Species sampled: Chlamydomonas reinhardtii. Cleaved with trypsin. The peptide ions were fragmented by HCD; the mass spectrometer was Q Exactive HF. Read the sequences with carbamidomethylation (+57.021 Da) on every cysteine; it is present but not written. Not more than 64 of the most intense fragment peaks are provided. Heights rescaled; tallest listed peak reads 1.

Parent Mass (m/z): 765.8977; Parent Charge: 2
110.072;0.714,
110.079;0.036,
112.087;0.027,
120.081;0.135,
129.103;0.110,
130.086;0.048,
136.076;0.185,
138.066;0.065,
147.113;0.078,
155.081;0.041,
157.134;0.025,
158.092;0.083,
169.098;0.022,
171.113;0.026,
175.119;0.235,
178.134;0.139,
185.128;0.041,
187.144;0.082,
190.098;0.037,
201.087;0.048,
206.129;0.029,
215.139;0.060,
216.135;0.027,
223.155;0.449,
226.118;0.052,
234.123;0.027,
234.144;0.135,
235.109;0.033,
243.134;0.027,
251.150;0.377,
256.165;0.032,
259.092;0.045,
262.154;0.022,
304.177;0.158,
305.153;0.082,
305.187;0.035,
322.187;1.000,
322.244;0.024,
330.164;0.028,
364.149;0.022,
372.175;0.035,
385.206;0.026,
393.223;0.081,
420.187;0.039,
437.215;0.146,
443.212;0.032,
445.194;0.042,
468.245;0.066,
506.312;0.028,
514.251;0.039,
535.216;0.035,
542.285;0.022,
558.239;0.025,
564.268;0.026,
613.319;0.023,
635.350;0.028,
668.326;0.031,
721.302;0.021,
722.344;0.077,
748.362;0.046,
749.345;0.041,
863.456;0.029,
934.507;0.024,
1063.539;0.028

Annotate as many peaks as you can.
y1 +K = 147.113 | y2 +S = 234.144 | y3 +A = 305.187 | y4 +Y = 468.245 | y6 +AE = 668.326 | b2 +HL = 251.150 | b3 +A = 322.187 | b4 +A = 393.223 | b5 +I = 506.312 | b6 +E = 635.350 | b8 +EV = 863.456 | b9 +A = 934.507 | b10 +E = 1063.539 | y1-H2O = 129.103 | y1-NH3 = 130.086 | y2-H2O = 216.135 | b3-H2O = 304.177 | a2 = 223.155 | internal LA-CO = 157.134 | internal VA = 171.113 | internal LA = 185.128 | internal AE = 201.087 | internal IE-CO = 215.139 | internal YA = 235.109 | internal IE = 243.134 | internal LAA = 256.165 | internal EE = 259.092 | internal AEY = 364.149 | internal IEE = 372.175 | internal AAIE = 385.206 | internal AIEE = 443.212 | imm H = 110.072 | imm Y = 136.076

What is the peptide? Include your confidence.
HLAAIEEVAEYASK
Conf.: 99%
Next best: nothing close

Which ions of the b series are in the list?
b2, b3, b4, b5, b6, b8, b9 and b10.

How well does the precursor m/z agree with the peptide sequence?
The calculated m/z comes out at 765.8936, for an error of +5.4 ppm.

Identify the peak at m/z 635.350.
Identity of m/z 635.350: b6 - the first 6 residues (HLAAIE), charge 1+.